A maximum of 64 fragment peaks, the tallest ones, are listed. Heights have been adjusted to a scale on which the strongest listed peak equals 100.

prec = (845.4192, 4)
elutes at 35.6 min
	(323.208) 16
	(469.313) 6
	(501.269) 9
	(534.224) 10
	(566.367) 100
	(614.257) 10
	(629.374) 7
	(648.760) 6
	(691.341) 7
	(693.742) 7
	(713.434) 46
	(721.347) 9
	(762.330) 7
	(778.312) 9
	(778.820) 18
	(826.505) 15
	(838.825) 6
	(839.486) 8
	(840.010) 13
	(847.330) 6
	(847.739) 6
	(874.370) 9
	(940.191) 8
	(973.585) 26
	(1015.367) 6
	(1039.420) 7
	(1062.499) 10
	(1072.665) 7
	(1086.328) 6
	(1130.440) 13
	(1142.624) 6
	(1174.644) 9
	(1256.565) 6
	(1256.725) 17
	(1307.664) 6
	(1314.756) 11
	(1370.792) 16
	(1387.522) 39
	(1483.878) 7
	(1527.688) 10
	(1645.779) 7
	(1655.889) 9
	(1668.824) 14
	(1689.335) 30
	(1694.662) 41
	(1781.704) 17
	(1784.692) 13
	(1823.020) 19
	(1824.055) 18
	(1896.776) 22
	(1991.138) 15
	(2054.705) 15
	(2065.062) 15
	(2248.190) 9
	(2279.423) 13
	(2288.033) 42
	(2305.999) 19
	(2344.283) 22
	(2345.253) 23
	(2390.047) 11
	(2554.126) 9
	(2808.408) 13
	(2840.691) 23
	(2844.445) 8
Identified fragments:
469.313: y4
566.367: y5 +P
713.434: y6 +F
826.505: y7 +I
973.585: y8 +F
1072.665: y9 +V
1256.725: y11 +PS
1370.792: y13 +GG
1483.878: y14 +L
1823.020: y17 +PEL
778.820: b12²⁺
1174.644: y21-NH3²⁺
323.208: internal-PPK
Putative peptide: C(cam)PTC(cam)PTC(cam)HK(cm)C(cam)PVPELLGGPSVFIFPPKPK
Match confidence: 35%
Observed mass: 3377.648 Da

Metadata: Organism: Homo sapiens. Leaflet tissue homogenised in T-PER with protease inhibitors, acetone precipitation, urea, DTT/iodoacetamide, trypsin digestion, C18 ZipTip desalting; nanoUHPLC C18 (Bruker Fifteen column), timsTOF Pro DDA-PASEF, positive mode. Proteins were subjected to digestion with trypsin.